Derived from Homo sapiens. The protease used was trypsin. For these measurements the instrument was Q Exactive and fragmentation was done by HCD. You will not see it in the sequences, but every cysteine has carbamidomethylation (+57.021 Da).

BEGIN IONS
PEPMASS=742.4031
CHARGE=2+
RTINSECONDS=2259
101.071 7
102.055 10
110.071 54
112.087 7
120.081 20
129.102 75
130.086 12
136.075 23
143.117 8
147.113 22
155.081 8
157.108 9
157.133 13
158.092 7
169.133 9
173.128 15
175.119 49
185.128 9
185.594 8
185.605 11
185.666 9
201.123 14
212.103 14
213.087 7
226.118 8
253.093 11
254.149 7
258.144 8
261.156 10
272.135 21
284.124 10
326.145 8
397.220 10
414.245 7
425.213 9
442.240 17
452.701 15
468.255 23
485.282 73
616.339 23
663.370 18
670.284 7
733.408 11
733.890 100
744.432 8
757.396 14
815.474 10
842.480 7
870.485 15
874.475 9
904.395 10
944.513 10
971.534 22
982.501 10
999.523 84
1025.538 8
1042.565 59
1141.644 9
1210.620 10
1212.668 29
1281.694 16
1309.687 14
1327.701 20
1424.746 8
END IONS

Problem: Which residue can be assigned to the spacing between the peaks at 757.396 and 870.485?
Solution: The residue mass of leucine or isoleucine (L/I) is 113.084, which matches the gap of 113.089.

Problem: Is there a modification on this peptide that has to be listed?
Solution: No, none to report.

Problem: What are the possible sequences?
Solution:
- RDAVPAFIEPNVR 99%

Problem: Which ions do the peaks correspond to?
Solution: 733.890 p-NH3^2; 999.523 b9; 485.282 y4; 1042.565 y9; 175.119 y1; 1212.668 y11; 468.255 y4-NH3; 971.534 a9; 272.135 b2; 120.081 immonium F; 1327.701 y12; 442.240 b4; 1281.694 a12; 870.485 b8; 757.396 b7; 1309.687 b12; 212.103 internal PN; 102.055 immonium E; 982.501 b9-NH3; 1210.620 b11; 1141.644 y10; 425.213 b4-NH3; 157.108 y1-H2O; 874.475 y7; 1025.538 y9-NH3; 326.145 b3-NH3; 414.245 a4; 158.092 y1-NH3; 112.087 immonium R-NH3

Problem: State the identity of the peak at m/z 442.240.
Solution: The peak at m/z 442.240 is the ion b4, which here means the first 4 residues (RDAV), charge 1+.

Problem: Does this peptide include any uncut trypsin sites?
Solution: Count: 1. Location: after R1.